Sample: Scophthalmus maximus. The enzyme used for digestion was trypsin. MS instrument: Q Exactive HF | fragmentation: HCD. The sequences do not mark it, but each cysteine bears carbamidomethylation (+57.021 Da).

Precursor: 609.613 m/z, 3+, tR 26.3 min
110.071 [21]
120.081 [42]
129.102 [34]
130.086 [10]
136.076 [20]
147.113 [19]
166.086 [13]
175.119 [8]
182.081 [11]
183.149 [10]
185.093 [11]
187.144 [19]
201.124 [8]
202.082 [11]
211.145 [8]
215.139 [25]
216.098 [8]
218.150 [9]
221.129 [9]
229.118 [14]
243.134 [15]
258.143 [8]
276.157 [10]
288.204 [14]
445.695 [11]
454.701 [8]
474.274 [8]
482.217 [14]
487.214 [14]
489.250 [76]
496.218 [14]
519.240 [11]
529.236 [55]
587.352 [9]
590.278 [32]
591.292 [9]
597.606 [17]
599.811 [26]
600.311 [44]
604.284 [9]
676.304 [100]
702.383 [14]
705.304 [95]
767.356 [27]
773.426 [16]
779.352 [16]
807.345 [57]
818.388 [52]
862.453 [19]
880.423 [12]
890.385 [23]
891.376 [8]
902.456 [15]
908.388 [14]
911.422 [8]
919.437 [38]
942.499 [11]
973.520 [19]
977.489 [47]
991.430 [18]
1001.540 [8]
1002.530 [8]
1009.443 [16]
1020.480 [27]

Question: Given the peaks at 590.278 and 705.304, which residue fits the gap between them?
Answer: The spacing of 115.026 matches aspartate (D), whose residue mass is 115.027.

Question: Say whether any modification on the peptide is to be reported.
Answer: Negative.

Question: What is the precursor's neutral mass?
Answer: Computed: 1825.817 Da. Method: (m/z − 1.00728) × 3.

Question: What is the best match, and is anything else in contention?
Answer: RQEDFMTTLDANEEK
Estimated probability: 99%
Other contenders: none found

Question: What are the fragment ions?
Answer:
- y1+, 147.113
- y2+, 276.157
- y4+, 519.240
- y5+, 590.278
- y6+, 705.304
- y7+, 818.388
- y8+, 919.437
- y9+, 1020.480
- b4+, 529.236
- b5+, 676.304
- b6+, 807.345
- b7+, 908.388
- b7++, 454.701
- b8+, 1009.443
- y1-H2O+, 129.102
- y1-NH3+, 130.086
- y2-H2O+, 258.143
- b7-H2O+, 890.385
- b7-H2O++, 445.695
- b8-H2O+, 991.430
- b8-H2O++, 496.218
- a6+, 779.352
- internal-TL-CO, 187.144
- internal-LD-CO, 201.124
- internal-TL, 215.139
- internal-LD, 229.118
- imm F, 120.081